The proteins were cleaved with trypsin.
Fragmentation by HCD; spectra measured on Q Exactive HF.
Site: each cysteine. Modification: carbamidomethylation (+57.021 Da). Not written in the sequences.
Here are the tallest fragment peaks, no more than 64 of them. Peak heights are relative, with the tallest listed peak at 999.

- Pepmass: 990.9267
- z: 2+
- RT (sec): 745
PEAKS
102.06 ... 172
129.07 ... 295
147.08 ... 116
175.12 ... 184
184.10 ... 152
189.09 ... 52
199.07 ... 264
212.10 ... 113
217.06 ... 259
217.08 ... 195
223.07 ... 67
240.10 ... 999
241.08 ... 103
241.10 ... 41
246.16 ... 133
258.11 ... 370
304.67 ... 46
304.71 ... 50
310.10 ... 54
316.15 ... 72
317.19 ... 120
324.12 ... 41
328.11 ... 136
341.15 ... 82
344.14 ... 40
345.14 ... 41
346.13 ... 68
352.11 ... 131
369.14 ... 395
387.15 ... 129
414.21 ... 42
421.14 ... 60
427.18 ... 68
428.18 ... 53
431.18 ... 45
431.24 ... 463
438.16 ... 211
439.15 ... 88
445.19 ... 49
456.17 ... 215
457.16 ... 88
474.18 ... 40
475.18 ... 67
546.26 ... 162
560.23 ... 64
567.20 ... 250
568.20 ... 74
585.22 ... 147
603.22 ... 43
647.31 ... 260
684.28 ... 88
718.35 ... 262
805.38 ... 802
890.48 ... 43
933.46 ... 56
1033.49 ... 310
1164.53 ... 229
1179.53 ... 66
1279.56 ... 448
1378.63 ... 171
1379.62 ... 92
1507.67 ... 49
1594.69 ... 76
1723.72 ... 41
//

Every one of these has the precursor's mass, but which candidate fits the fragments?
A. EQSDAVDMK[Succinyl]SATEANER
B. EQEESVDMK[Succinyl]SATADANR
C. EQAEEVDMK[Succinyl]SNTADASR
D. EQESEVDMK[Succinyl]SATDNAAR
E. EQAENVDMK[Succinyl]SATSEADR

Candidate D.

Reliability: near certain, 99%
Assigned peaks: 175.12 y1 | 246.16 y2 | 317.19 y3 | 431.24 y4 | 546.26 y5 | 647.31 y6 | 718.35 y7 | 805.38 y8 | 1033.49 y9 | 1164.53 y10 | 1279.56 y11 | 1378.63 y12 | 1507.67 y13 | 1594.69 y14 | 1723.72 y15 | 258.11 b2 | 387.15 b3 | 474.18 b4 | 603.22 b5 | 414.21 y4-NH3 | 240.10 b2-H2O | 241.08 b2-NH3 | 369.14 b3-H2O | 456.17 b4-H2O | 585.22 b5-H2O | 684.28 b6-H2O | 102.06 a1 | 189.09 internal ES-CO | 199.07 internal ES-H2O | 217.08 internal ES | 316.15 internal K[Succinyl]S | 328.11 internal ESE-H2O | 344.14 internal EVD | 345.14 internal QES | 346.13 internal ESE | 431.18 internal SEVD | 445.19 internal ESEV | 475.18 internal DMK[Succinyl]